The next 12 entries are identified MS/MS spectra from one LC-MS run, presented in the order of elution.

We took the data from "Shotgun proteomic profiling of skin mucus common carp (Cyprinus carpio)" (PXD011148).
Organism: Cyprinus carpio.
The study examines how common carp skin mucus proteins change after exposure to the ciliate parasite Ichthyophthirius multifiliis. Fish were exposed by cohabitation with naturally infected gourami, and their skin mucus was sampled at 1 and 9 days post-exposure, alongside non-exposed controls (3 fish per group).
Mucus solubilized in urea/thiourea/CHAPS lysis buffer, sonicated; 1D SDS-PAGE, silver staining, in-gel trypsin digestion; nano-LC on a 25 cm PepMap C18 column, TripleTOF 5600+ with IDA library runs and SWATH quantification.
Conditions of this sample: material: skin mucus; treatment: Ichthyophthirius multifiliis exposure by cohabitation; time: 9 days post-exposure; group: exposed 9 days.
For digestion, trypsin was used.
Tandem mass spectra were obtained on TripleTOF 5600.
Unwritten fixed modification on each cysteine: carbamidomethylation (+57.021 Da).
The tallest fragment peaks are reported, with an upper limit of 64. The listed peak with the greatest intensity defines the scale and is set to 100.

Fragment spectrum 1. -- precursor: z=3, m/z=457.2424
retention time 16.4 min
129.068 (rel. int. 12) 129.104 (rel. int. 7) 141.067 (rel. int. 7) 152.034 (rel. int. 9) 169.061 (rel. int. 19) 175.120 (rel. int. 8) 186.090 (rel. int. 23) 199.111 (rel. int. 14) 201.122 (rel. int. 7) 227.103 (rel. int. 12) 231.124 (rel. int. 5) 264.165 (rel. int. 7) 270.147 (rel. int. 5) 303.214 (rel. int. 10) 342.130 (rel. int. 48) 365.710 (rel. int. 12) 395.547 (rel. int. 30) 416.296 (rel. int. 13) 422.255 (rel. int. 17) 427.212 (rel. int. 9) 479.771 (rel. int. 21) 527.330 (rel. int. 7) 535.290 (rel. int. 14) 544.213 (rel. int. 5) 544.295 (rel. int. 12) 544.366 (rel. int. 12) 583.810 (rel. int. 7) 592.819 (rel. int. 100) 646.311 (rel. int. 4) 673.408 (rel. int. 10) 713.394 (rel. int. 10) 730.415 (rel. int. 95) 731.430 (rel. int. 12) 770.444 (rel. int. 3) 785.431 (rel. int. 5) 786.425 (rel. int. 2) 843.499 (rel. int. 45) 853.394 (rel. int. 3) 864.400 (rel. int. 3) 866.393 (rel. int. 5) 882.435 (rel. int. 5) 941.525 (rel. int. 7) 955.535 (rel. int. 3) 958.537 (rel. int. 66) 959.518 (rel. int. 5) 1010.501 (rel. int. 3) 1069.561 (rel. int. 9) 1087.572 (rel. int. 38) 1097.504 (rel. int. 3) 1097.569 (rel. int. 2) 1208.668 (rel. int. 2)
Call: GQPEDIGEQIKR - 99%
Elemental formula: C57H96N18O21 | Calculated monoisotopic mass: 1368.6997 Da | Backbone bonds with an ion: 10 of 11 | Neutral mass: 1368.705 Da | Order not fixed by the main ion series: G1-Q2
Assignments:
y1 175.120
y2 303.214
y3 416.296
y4 544.366
y5 673.408
y6 730.415
y6 2+ 365.710
y7 843.499
y7 2+ 422.255
y8 958.537
y8 2+ 479.771
y9 1087.572
y9 2+ 544.295
y10 2+ 592.819
y10 3+ 395.547
b2 186.090
y4-NH3 527.330
y4-NH3 2+ 264.165
y6-NH3 713.394
y9-H2O 1069.561
y9-H2O 2+ 535.290
y10-H2O 2+ 583.810
b2-NH3 169.061
internal PE 227.103
internal PED 342.130

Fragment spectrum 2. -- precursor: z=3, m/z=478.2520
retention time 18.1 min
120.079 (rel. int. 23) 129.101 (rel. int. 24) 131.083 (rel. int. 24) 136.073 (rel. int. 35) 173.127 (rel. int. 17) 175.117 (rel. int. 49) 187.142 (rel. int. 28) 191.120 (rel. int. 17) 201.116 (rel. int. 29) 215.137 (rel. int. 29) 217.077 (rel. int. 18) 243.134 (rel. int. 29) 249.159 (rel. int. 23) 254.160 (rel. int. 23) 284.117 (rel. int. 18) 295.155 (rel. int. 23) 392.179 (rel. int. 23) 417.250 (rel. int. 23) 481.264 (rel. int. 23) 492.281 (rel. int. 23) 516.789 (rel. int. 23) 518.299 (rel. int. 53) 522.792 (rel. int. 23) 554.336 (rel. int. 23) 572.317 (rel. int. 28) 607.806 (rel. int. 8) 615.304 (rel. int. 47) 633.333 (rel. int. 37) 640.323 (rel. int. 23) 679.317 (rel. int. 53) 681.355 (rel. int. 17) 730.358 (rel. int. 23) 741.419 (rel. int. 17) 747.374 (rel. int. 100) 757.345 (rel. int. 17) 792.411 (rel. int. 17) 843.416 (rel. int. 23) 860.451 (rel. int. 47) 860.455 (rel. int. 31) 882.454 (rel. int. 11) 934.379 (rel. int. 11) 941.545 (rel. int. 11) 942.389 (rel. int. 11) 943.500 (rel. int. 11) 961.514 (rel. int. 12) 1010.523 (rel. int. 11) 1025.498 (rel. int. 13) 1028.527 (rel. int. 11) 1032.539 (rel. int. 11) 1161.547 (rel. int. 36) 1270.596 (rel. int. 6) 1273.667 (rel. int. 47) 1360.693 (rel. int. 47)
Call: ASLEATLNDTKNR - 99%
Elemental formula: C58H101N19O23 | Calculated monoisotopic mass: 1431.7318 Da | Backbone bonds with an ion: 9 of 12 | Neutral mass: 1431.734 Da | Order not fixed by the main ion series: S2-E4, K11-N12
Assignments:
y1 175.117
y3 417.250
y4 518.299
y5 633.333
y6 747.374
y7 860.455
y8 961.514
y8 2+ 481.264
y9 1032.539
y12 2+ 681.355
y6-NH3 730.358
y7-NH3 843.416
y8-H2O 943.500
a2 131.083

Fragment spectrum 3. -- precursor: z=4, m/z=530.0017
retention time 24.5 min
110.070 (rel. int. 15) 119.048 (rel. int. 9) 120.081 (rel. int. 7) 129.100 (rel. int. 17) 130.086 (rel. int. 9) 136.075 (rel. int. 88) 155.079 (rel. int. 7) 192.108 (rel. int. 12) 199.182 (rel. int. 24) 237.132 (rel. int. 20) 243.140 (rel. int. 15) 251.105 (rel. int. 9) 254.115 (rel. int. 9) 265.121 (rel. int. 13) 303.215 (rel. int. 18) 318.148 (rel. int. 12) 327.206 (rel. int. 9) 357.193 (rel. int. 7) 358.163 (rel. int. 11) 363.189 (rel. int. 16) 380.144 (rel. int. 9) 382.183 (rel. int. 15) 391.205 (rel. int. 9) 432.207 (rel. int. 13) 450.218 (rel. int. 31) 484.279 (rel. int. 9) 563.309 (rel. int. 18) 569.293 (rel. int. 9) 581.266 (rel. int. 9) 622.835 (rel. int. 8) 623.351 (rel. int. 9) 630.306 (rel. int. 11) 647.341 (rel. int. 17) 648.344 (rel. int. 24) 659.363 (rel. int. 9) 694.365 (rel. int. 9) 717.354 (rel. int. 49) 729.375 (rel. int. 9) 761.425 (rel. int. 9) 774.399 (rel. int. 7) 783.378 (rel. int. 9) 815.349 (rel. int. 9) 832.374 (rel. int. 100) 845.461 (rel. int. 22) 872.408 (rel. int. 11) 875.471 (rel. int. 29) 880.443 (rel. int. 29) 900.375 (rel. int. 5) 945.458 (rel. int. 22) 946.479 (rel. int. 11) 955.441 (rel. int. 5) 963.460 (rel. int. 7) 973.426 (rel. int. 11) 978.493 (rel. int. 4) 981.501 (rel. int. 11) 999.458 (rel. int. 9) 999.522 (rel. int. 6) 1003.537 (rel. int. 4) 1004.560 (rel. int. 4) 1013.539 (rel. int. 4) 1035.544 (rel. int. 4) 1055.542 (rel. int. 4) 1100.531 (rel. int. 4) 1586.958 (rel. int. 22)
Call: YTDYNKDVHTPGYLSSEK - 99%
Elemental formula: C94H137N23O33 | Calculated monoisotopic mass: 2115.9749 Da | Backbone bonds with an ion: 10 of 17 | Neutral mass: 2115.978 Da | Order not fixed by the main ion series: Y1-T2, Y4-D7, G12-Y13, S16-K18
Assignments:
y3 363.189
y4 450.218
y5 563.309
y7 783.378
y8 880.443
y9 981.501
b2 265.121
b3 380.144
b7 900.375
b8 999.458
y1-NH3 130.086
y4-H2O 432.207
y9-H2O 963.460
y10-H2O 1100.531
internal PGY 318.148
Imm-H 110.070
Imm-Y 136.075

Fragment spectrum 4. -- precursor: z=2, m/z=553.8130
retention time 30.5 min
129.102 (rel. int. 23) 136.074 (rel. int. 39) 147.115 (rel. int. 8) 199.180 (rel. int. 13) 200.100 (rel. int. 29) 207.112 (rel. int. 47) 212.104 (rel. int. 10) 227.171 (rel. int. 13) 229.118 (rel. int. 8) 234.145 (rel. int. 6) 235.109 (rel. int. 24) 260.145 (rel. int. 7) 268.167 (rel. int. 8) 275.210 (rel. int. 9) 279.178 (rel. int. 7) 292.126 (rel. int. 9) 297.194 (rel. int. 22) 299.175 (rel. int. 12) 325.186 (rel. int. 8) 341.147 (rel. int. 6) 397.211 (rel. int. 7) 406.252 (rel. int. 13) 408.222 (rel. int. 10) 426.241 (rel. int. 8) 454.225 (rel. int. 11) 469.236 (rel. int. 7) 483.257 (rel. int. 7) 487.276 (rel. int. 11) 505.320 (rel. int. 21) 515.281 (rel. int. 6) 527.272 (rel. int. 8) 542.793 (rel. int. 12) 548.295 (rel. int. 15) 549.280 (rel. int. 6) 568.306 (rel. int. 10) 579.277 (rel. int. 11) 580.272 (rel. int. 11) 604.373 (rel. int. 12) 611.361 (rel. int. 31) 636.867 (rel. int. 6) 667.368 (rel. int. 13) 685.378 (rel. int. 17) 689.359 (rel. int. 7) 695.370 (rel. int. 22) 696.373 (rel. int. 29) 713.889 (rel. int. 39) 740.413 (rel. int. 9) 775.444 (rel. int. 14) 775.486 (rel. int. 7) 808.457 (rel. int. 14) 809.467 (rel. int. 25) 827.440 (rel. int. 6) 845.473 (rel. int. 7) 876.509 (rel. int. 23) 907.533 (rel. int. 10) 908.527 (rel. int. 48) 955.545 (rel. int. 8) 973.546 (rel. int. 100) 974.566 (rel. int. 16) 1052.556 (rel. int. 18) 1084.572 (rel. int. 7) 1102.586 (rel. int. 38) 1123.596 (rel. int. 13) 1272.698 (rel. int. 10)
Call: AQVIFSVQSK - 90%
Elemental formula: C50H83N13O15 | Calculated monoisotopic mass: 1105.6132 Da | Backbone bonds with an ion: 6 of 9 | Neutral mass: 1105.611 Da | Order not fixed by the main ion series: A1-Q2, S6-Q8
Assignments:
y1 147.115
y2 234.145
y5 548.295
y6 695.370
y7 808.457
y8 907.533
b2 200.100
b3 299.175
y1-H2O 129.102

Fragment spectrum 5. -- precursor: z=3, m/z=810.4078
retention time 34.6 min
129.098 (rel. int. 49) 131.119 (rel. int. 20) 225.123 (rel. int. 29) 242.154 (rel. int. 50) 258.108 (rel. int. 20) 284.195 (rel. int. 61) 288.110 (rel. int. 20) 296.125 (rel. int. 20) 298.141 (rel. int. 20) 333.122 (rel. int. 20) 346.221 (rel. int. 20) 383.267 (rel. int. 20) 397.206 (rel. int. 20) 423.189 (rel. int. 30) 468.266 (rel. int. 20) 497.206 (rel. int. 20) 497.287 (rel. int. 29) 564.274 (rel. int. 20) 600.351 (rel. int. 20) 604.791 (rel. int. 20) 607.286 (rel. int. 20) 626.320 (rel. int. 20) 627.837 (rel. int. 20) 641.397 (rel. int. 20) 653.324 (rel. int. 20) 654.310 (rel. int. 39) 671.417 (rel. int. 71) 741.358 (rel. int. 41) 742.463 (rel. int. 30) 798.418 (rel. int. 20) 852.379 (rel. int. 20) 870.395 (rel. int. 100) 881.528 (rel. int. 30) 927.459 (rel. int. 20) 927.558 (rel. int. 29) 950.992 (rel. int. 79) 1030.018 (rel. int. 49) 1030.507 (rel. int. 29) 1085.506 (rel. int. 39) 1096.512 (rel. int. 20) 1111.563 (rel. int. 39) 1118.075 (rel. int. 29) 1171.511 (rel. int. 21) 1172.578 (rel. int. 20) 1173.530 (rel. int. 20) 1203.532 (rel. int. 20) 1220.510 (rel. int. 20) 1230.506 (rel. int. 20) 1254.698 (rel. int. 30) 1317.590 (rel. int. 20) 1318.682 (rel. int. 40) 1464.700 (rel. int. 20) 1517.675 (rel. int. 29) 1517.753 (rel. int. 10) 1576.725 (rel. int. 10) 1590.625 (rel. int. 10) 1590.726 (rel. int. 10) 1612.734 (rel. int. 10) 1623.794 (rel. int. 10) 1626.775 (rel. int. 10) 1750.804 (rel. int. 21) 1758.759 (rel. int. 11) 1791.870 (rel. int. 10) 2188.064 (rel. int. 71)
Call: LQESAPDRVDPFM(ox)ANAPAEVKK - 90%
Elemental formula: C105H169N29O35S | Calculated monoisotopic mass: 2428.2057 Da | Backbone bonds with an ion: 7 of 21 | Neutral mass: 2428.202 Da | Order not fixed by the main ion series: L1-Q2, S4-A5, D7-D10, F12-A16, P17-K22
Assignments:
y6 671.417
y12 1318.682
y17 2+ 950.992
y19 2+ 1030.018
y20 2188.064
b2 242.154
b6 626.320
b11 2+ 604.791
y12-CH4SO 1254.698
b2-NH3 225.123
b15-CH4SO 1623.794
b17-CH4SO 1791.870
internal PAE 298.141
internal M(ox)AN 333.122

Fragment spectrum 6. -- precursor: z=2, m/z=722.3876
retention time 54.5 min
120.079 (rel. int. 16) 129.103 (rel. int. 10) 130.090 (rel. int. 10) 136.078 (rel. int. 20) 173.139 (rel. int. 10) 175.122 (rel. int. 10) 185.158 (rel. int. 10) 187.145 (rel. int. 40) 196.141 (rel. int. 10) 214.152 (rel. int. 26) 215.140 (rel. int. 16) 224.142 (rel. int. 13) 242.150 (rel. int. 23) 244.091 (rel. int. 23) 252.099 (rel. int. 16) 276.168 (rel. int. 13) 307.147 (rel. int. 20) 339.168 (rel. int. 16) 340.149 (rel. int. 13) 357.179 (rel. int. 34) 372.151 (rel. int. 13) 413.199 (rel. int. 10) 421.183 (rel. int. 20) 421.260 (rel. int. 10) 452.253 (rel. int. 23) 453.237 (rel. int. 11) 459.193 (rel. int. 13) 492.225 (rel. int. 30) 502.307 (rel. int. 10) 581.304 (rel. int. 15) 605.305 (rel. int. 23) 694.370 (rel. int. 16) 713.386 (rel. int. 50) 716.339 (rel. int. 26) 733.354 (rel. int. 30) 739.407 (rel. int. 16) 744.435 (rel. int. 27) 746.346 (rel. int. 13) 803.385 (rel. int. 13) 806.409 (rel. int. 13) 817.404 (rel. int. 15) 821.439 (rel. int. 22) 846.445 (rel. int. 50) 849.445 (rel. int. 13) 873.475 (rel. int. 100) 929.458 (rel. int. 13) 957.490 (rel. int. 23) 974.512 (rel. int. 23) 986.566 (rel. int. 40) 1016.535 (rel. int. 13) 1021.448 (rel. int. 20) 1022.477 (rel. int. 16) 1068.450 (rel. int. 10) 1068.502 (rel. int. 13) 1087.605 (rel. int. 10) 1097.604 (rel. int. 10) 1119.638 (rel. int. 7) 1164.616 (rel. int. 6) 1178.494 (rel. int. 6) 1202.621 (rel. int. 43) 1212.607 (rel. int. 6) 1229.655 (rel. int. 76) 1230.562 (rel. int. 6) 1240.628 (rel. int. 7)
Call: QLDLQLQLANCK - 99%
Elemental formula: C61H106N18O20S | Calculated monoisotopic mass: 1442.7551 Da | Backbone bonds with an ion: 9 of 11 | Neutral mass: 1442.761 Da | Order not fixed by the main ion series: Q1-L2, C11-K12
Assignments:
y2 307.147
y3 421.183
y4 492.225
y5 605.305
y6 733.354
y7 846.445
y8 974.512
y9 1087.605
y10 1202.621
b2 242.150
b3 357.179
y1-H2O 129.103
y6-NH3 716.339
y8-NH3 957.490
b2-H2O 224.142
b3-H2O 339.168
b3-NH3 340.149
b4-H2O 452.253
b4-NH3 453.237
b5-NH3 581.304
b6-NH3 694.370
b7-H2O 821.439
a2 214.152
prec-H2O 2+ 713.386

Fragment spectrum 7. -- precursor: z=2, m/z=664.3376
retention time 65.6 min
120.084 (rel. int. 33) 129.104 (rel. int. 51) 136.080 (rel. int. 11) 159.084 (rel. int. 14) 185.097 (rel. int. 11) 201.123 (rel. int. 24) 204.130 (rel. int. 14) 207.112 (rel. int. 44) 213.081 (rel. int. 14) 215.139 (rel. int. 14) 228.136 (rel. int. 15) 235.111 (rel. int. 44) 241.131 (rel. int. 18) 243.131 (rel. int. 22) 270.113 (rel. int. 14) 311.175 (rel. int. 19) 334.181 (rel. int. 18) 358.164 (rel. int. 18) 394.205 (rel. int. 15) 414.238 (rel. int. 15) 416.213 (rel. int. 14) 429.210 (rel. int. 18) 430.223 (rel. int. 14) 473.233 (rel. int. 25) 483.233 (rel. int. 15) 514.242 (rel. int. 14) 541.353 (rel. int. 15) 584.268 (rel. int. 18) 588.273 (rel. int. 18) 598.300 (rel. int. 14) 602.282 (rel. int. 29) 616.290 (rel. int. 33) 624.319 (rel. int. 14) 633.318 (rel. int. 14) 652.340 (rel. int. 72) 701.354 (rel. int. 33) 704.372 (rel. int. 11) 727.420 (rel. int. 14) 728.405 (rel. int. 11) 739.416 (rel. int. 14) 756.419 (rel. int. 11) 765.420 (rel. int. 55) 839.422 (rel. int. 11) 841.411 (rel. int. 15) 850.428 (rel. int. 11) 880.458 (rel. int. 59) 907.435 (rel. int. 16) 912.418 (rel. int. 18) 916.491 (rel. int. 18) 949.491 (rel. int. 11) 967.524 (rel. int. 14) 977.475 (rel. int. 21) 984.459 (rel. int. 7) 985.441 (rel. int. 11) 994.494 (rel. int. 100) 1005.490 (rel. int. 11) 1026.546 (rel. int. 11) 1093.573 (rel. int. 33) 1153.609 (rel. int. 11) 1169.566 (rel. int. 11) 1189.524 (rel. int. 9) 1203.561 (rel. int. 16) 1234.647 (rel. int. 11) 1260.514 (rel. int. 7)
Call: SFVNDITSAAFR - 90%
Elemental formula: C59H90N16O19 | Calculated monoisotopic mass: 1326.6568 Da | Backbone bonds with an ion: 5 of 11 | Neutral mass: 1326.661 Da | Order not fixed by the main ion series: S1-F2, T7-R12
Assignments:
y6 652.340
y7 765.420
y8 880.458
y9 994.494
y10 1093.573
b2 235.111
b3 334.181
y9-NH3 977.475
a2 207.112
Imm-F 120.084

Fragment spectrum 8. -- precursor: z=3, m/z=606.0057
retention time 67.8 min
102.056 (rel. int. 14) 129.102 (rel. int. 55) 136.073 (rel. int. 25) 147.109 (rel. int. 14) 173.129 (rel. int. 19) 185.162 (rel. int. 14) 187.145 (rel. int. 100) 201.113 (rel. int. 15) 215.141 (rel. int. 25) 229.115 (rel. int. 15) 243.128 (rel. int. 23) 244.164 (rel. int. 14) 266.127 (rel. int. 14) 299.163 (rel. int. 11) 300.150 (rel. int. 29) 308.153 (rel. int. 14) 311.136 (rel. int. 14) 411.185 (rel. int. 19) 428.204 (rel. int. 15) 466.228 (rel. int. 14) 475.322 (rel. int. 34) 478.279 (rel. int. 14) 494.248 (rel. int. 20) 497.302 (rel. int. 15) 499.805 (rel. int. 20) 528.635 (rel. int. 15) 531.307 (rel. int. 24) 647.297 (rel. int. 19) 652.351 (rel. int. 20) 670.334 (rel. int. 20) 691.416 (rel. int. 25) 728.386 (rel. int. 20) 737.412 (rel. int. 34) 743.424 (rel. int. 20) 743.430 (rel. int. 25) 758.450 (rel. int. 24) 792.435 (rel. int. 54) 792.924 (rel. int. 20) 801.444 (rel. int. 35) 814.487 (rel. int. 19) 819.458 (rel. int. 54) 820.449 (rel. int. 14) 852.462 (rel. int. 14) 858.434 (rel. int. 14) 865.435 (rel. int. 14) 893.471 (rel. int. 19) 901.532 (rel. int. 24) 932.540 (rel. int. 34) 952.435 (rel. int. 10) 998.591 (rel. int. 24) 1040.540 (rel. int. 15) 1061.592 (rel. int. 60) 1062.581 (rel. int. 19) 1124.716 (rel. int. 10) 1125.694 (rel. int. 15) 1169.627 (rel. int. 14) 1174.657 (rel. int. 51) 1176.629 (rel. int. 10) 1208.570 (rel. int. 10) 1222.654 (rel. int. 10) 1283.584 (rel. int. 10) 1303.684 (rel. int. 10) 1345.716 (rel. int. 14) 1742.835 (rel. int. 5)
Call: TLQGLEIELQSELSKK - 99%
Elemental formula: C79H138N20O28 | Calculated monoisotopic mass: 1814.9989 Da | Backbone bonds with an ion: 8 of 15 | Neutral mass: 1814.995 Da | Order not fixed by the main ion series: T1-L2, G4-L5, Q10-E12, L13-K16
Assignments:
y4 475.322
y7 819.458
y8 932.540
y9 1061.592
y10 1174.657
y11 1303.684
y11 2+ 652.351
y13 2+ 737.412
y14 2+ 801.444
b2 215.141
y1-H2O 129.102
y14-H2O 2+ 792.435
y14-NH3 2+ 792.924
a2 187.145
Imm-E 102.056

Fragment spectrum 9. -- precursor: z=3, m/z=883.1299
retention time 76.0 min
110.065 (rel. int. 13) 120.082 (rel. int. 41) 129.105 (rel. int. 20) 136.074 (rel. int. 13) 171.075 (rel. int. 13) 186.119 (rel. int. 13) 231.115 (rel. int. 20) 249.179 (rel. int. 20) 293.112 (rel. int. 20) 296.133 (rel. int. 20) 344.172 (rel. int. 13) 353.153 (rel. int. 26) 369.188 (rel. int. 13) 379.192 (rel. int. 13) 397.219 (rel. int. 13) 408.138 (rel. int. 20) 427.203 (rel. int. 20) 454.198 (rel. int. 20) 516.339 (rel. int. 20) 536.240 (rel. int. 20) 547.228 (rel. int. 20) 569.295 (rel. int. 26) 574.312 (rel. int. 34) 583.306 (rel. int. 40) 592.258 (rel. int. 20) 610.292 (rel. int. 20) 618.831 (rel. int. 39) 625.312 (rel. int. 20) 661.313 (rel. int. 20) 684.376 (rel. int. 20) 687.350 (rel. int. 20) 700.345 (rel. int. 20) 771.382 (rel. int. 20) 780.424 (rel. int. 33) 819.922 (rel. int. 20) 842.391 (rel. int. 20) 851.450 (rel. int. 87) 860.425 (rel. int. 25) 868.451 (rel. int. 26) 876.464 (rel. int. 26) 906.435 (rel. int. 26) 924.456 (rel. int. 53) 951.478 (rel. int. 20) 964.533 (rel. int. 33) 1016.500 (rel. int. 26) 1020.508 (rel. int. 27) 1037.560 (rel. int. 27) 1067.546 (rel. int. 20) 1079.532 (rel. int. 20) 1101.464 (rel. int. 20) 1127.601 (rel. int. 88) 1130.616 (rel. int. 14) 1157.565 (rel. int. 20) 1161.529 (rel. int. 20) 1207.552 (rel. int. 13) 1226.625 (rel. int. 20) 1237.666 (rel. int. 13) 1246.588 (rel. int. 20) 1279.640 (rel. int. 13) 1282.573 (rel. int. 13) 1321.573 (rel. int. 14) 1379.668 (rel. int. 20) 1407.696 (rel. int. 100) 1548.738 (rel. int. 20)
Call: TGHTLREELQAGNIYIADYEILK - 90%
Elemental formula: C118H187N31O38 | Calculated monoisotopic mass: 2646.3653 Da | Backbone bonds with an ion: 9 of 22 | Neutral mass: 2646.368 Da | Order not fixed by the main ion series: T1-H3, T4-E8, L9-Q10, G12-N13, D18-K23
Assignments:
y6 780.424
y7 851.450
y8 964.533
y9 1127.601
b3 296.133
b8 924.456
b10 2+ 583.306
b11 2+ 618.831
b13 1407.696
b8-H2O 906.435
b9-NH3 1020.508
internal DYE 408.138
Imm-Y 136.074

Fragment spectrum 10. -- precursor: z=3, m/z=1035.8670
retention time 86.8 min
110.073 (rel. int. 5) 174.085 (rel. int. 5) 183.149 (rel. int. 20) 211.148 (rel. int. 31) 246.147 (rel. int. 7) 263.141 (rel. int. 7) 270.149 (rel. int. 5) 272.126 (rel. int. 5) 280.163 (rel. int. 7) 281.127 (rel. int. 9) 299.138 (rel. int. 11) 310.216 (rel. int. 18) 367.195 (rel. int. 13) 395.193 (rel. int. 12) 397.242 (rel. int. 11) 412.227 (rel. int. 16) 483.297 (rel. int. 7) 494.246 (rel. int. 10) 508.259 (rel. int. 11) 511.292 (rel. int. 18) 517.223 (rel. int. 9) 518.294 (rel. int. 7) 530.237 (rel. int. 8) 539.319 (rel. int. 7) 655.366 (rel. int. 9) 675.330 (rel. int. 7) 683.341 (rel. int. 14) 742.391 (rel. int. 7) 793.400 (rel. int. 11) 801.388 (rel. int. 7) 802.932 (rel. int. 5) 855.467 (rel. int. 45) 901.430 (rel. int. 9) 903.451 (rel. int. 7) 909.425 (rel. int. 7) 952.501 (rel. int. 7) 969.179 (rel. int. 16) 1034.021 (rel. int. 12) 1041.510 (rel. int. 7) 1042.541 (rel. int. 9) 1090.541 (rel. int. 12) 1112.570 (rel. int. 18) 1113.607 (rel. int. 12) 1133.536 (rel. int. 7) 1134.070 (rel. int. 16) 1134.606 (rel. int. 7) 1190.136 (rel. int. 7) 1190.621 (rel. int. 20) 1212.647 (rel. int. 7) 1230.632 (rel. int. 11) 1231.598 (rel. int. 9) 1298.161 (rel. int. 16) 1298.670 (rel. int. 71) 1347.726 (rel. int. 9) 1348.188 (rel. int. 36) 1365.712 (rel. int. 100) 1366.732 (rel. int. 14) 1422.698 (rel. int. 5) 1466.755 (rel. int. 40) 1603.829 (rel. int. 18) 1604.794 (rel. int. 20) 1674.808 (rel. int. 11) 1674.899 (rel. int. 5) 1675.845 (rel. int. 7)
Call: NSPLVSELSLYDIAHTPGVAADLSHIETR - 90%
Elemental formula: C136H217N37O46 | Calculated monoisotopic mass: 3104.5778 Da | Backbone bonds with an ion: 12 of 28 | Neutral mass: 3104.579 Da | Order not fixed by the main ion series: N1-P3, S6-E7, L8-A14, P17-V19, A20-D22, I26-R29
Assignments:
y4 518.294
y5 655.366
y6 742.391
y7 855.467
y10 1112.570
y13 1365.712
y14 1466.755
y15 1603.829
y22 2+ 1190.136
y24 2+ 1298.161
b3 299.138
b4 412.227
b5 511.292
y8-H2O 952.501
y13-H2O 1347.726
y15-H2O 2+ 793.400
b3-H2O 281.127
b4-NH3 395.193
a2 174.085
a5 483.297
internal PLV 310.216
Imm-H 110.073

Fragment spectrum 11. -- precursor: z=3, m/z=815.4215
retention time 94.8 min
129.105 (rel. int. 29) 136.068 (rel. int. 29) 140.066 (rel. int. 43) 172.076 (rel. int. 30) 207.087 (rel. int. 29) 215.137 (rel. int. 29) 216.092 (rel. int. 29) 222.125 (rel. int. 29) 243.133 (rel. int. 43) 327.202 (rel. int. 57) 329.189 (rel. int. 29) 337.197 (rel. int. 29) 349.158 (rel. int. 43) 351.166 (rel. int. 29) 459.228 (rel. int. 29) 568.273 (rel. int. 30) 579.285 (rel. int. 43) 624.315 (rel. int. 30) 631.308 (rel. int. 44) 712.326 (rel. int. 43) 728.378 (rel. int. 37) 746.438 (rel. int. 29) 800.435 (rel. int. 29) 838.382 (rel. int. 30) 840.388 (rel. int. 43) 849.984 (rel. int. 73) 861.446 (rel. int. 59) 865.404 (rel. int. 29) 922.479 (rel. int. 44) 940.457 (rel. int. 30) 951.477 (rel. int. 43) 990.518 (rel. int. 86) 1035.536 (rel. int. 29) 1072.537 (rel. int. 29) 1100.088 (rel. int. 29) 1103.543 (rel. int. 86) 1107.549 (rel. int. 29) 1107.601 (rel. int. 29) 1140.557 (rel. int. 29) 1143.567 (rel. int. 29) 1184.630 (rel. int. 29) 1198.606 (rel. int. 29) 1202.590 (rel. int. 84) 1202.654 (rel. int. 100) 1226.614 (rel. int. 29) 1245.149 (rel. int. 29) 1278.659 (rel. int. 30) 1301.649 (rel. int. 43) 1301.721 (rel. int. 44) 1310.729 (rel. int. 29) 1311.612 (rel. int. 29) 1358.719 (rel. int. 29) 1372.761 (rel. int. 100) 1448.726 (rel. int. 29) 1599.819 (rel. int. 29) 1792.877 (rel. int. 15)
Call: ETAEDSLVNLAVVIEDVKSQER - 90%
Elemental formula: C103H174N28O40 | Calculated monoisotopic mass: 2443.2442 Da | Backbone bonds with an ion: 6 of 21 | Neutral mass: 2443.243 Da | Order not fixed by the main ion series: E1-T2, A3-L7, V8-L10, V13-E15, D16-R22
Assignments:
y7 861.446
y10 1202.654
y11 1301.721
y12 1372.761
y15 2+ 849.984
y20 2+ 1107.601
b10 1072.537
b11 1143.567
y10-H2O 1184.630

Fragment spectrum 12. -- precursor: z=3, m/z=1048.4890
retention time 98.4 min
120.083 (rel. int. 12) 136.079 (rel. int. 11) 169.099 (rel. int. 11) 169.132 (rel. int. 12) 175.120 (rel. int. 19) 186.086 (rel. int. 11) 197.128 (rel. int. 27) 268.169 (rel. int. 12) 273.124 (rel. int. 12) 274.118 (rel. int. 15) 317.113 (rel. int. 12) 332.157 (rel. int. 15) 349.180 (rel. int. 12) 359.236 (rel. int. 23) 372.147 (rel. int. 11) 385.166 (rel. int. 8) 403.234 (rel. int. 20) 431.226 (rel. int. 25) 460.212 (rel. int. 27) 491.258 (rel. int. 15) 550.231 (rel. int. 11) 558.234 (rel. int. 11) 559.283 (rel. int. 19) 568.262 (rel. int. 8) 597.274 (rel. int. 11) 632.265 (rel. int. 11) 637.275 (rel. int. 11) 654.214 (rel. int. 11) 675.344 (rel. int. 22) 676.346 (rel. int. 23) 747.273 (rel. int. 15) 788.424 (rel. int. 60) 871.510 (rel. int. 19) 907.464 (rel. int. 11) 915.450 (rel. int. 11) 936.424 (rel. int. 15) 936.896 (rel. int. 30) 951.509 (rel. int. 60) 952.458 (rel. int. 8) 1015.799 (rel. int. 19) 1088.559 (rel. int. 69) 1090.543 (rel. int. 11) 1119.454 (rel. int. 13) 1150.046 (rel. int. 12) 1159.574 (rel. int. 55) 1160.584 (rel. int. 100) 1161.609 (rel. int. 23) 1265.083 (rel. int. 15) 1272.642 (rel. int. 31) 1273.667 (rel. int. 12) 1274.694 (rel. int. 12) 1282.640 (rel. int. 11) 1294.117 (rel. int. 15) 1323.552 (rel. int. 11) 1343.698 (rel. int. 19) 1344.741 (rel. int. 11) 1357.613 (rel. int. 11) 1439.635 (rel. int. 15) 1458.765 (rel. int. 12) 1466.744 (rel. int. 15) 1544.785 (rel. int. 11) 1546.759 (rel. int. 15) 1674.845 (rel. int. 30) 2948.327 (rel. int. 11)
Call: VPAYQGDDGFCLFESNAIAHYLSNDALR - 90%
Elemental formula: C139H203N37O45S | Calculated monoisotopic mass: 3142.4454 Da | Backbone bonds with an ion: 13 of 27 | Neutral mass: 3142.445 Da | Order not fixed by the main ion series: V1-P2, G6-L12, F13-E14, S15-N16, A17-I18, H20-Y21, S23-D25, A26-L27
Assignments:
y1 175.120
y3 359.236
y6 675.344
y7 788.424
y9 1088.559
y10 1159.574
y12 1343.698
y14 1544.785
b2 197.128
b3 268.169
b4 431.226
b5 559.283
b12 1323.552
a2 169.132
a4 403.234
internal PAY 332.157
internal CLFE 550.231
internal FCLF 568.262
internal PAYQGD 632.265
Imm-F 120.083
Imm-Y 136.079